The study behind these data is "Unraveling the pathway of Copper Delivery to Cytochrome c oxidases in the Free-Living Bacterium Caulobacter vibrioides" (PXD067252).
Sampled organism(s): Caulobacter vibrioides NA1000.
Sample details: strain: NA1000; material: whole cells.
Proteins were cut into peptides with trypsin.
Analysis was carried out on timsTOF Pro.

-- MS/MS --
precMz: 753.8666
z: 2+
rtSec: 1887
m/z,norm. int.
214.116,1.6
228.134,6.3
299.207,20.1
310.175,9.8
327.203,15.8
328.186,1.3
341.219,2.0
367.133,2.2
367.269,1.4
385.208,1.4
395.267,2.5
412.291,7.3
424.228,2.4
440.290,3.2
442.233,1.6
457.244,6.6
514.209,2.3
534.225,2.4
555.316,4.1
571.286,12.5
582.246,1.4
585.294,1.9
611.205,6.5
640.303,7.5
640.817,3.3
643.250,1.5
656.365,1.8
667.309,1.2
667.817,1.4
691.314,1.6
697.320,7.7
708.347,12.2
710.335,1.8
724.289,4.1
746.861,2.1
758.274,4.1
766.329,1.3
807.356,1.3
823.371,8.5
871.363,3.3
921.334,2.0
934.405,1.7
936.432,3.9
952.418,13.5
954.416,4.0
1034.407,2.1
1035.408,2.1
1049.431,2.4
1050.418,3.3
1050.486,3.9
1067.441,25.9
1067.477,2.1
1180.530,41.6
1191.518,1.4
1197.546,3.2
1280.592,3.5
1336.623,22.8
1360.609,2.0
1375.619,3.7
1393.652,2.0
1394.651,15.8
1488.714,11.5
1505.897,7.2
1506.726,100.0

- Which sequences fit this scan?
  LGGVLDEDHNFYK - 0.99

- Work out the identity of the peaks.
  int. GGV at 214.116 | b3+ at 228.134 | a4+ at 299.207 | y2+ at 310.175 | b4+ at 327.203 | int. VLD at 328.186 | int. GVLD at 385.208 | a5+ at 412.291 | b5+ at 440.290 | y3+ at 457.244 | y8++ at 534.225 | b6+ at 555.316 | y4+ at 571.286 | y9-NH3++ at 582.246 | y10++ at 640.303 | y5-NH3+ at 691.314 | y12++ at 697.320 | y5+ at 708.347 | y6+ at 823.371 | y7-H2O+ at 934.405 | b9+ at 936.432 | y7+ at 952.418 | y8-H2O+ at 1049.431 | y8-NH3+ at 1050.418 | b10+ at 1050.486 | y8+ at 1067.441 | y9+ at 1180.530 | b11+ at 1197.546 | y11+ at 1336.623 | b12+ at 1360.609 | y12-H2O+ at 1375.619 | y12+ at 1393.652 | prec+ at 1506.726

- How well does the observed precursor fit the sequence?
  m/z calculated: 753.8648. Resulting error: +2.4 ppm.

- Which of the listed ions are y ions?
  y2, y3, y4, y5, y6, y7, y8, y9, y10, y11 and y12.